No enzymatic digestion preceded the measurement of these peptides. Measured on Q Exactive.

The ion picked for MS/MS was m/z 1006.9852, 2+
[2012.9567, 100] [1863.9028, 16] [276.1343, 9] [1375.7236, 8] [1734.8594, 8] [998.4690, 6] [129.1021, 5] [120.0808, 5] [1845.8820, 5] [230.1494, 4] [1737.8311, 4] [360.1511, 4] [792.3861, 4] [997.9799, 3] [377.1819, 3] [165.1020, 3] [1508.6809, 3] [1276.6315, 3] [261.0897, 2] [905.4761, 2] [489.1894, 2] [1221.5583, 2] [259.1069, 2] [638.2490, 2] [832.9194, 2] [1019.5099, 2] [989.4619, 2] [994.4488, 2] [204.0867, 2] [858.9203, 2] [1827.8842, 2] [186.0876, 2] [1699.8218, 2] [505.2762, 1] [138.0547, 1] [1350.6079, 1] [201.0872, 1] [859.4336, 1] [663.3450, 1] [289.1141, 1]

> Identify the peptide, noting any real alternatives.
#1 FQTKSAELNKEVSSNAEM: 99%

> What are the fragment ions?
120.0808 is imm. F; 186.0876 is int(NA); 201.0872 is int(AE); 230.1494 is int(TK); 259.1069 is b2-NH3; 261.0897 is y2-H2O; 276.1343 is b2; 289.1141 is int(SSN); 360.1511 is b3-NH3; 377.1819 is b3; 505.2762 is b4; 638.2490 is y6; 663.3450 is b6; 792.3861 is b7; 858.9203 is b16-H2O²⁺; 859.4336 is b16-NH3²⁺; 905.4761 is b8; 994.4488 is y9; 997.9799 is parent-H2O²⁺; 998.4690 is parent-NH3²⁺; 1019.5099 is b9; 1221.5583 is y11; 1276.6315 is b11; 1350.6079 is y12; 1375.7236 is b12; 1508.6809 is y14; 1734.8594 is b16; 1737.8311 is y16; 1845.8820 is b17-H2O; 1863.9028 is b17; 2012.9567 is parent

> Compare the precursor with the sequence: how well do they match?
The deviation from the calculated m/z of 1006.9833 is +1.9 ppm.

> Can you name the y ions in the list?
y6, y9, y11, y12, y14 and y16.